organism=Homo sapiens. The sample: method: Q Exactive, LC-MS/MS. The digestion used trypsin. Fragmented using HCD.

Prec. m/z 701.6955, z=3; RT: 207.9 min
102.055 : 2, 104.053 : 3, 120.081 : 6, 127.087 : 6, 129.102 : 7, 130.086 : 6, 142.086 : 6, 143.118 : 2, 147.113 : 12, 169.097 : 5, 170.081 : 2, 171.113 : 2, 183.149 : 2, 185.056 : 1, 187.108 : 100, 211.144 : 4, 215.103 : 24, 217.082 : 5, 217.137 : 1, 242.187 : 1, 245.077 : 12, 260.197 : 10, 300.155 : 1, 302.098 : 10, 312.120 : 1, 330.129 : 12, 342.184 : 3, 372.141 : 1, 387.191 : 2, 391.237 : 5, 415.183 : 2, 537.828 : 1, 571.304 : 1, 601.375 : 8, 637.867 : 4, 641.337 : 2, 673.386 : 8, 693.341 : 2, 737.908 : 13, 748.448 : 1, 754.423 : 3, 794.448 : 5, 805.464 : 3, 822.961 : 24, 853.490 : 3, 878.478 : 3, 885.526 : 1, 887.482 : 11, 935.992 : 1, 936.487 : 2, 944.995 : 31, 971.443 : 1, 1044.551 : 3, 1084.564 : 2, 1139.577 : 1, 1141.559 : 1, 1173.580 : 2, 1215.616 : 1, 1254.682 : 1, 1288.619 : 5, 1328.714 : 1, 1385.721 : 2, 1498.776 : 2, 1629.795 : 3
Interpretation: DVDEGLEAAERIGFPLMIK
ID confidence: 99%
Mods: none
Chemical formula: C93H151N23O30S
Calculated monoisotopic mass: 2102.0718 Da
Intensity explained: 85%
From protein: Acetyl-CoA carboxylase 2 (ACACB, O00763)
Precursor neutral mass: 2102.065 Da
Order not shown by the fragments: D1-V2, A9-E10, R11-I12, P15-L16
Fragment ions:
147.113,y1
260.197,y2
391.237,y3
601.375,y5
748.448,y6
805.464,y7
537.828,y9²⁺
637.867,y11²⁺
673.386,y12²⁺
737.908,y13²⁺
794.448,y14²⁺
822.961,y15²⁺
887.482,y16²⁺
944.995,y17²⁺
215.103,b2
330.129,b3
129.102,y1-H2O
130.086,y1-NH3
242.187,y2-H2O
878.478,y16-H2O²⁺
935.992,y17-H2O²⁺
936.487,y17-NH3²⁺
312.120,b3-H2O
187.108,a2
143.118,GL-CO internal
171.113,GL internal
183.149,PL-CO internal
211.144,PL internal
217.082,DE-CO internal
245.077,DE internal
300.155,EGL internal
302.098,DEG internal
342.184,PLM internal
415.183,DEGL internal
102.055,immonium E
104.053,immonium M
120.081,immonium F